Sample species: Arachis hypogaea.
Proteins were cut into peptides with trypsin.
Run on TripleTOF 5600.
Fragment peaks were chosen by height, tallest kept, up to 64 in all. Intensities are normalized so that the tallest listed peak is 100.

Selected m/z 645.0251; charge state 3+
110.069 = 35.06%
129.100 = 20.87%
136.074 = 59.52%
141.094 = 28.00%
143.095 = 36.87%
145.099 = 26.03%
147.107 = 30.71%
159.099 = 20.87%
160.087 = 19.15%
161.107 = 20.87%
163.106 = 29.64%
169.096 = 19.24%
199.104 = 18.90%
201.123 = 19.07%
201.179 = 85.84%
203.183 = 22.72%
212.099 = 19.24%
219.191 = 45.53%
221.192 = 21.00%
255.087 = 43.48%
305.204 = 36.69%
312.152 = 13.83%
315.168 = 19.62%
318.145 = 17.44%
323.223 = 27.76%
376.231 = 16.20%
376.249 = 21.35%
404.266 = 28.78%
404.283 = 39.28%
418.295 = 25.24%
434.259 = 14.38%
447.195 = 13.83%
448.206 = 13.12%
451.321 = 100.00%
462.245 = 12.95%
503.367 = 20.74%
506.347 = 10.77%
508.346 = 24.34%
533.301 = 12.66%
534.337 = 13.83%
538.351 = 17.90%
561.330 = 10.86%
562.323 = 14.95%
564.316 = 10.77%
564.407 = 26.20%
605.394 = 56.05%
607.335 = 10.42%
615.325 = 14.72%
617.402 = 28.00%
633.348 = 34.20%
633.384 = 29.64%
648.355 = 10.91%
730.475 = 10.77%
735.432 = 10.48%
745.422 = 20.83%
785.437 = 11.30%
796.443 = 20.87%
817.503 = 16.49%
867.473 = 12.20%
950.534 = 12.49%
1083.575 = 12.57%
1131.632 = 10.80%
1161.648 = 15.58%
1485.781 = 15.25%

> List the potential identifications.
  (+304.21)-AWAYATNFVPGK(+304.21) - 0.99

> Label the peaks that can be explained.
451.321 → y1
136.074 → Y immonium
605.394 → y3
508.346 → y2
376.249 → b1
796.443 → b4
562.323 → b2
534.337 → a2
867.473 → b5

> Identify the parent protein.
Chlorophyll a-b binding protein, chloroplastic (Ahy_A05g021819, A0A445CYP2), residues 253 to 264 (other genes whose proteins hold it: 1).

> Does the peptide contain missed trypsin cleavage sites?
Zero missed sites.

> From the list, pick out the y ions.
y1, y2 and y3.

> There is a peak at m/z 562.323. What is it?
m/z 562.323 corresponds to b2, i.e. the first 2 residues (AW), charge 1+.